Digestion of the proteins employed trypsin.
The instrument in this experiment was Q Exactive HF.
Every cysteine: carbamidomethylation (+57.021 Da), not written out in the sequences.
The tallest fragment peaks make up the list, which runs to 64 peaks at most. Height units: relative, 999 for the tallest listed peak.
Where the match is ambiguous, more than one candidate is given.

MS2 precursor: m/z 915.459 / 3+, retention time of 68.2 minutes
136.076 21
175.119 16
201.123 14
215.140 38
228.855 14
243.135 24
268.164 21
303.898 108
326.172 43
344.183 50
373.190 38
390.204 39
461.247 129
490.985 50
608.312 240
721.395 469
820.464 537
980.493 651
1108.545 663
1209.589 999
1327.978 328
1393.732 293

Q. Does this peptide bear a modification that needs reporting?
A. No, none to report.

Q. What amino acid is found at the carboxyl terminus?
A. R, arginine.

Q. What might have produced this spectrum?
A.
- LETLCDLYETIAITQCVIFANTR, almost certain

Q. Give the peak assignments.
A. Imm-Y 136.076 | y1 175.119 | a2 215.140 | b2 243.135 | b3-H2O 326.172 | b3 344.183 | y3-NH3 373.190 | y3 390.204 | y4 461.247 | y5 608.312 | y6 721.395 | y7 820.464 | y8 980.493 | y9 1108.545 | y10 1209.589 | y12 1393.732